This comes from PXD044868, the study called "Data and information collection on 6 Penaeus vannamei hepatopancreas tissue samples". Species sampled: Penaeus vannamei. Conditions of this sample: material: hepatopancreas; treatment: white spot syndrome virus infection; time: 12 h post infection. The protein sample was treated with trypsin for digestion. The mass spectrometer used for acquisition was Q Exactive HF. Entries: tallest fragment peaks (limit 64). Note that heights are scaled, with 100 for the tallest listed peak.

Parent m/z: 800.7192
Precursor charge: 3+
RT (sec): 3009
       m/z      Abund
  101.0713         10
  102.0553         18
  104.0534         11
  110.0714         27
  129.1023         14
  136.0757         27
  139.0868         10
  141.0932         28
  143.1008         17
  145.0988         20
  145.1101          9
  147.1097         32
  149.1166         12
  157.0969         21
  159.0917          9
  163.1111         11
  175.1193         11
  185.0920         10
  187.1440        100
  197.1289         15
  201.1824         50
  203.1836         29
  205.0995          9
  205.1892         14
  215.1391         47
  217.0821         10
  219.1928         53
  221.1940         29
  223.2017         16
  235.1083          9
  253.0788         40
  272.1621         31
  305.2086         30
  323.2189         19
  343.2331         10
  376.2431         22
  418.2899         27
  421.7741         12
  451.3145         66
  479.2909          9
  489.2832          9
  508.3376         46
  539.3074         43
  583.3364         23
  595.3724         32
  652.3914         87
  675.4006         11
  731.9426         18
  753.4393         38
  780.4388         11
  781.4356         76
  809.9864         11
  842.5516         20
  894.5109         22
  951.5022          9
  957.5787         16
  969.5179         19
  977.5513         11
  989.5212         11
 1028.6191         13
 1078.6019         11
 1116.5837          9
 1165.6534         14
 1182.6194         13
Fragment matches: 187.1440 -> a2, 652.3914 -> y4, 451.3145 -> y1, 215.1391 -> b2, 508.3376 -> y2, 753.4393 -> y5, 595.3724 -> y3, 272.1621 -> b3, 969.5179 -> y7, 102.0553 -> imm. E, 197.1289 -> b2-H2O, 1116.5837 -> y8, 951.5022 -> y7-H2O
Candidates:
- TIGVSDDSFNTFFSETGSGK[iTRAQ8plex] (90%)
Modified residues: an iTRAQ 8-plex tag on K20 | Theoretical neutral mass: 2399.1436 Da | Precursor mass error: -3.2 ppm | Cleavages seen: 9 of 19 | Neutral mass: 2399.136 Da | Stretches of unproven order: T1-I2, V4-F12, S14-E15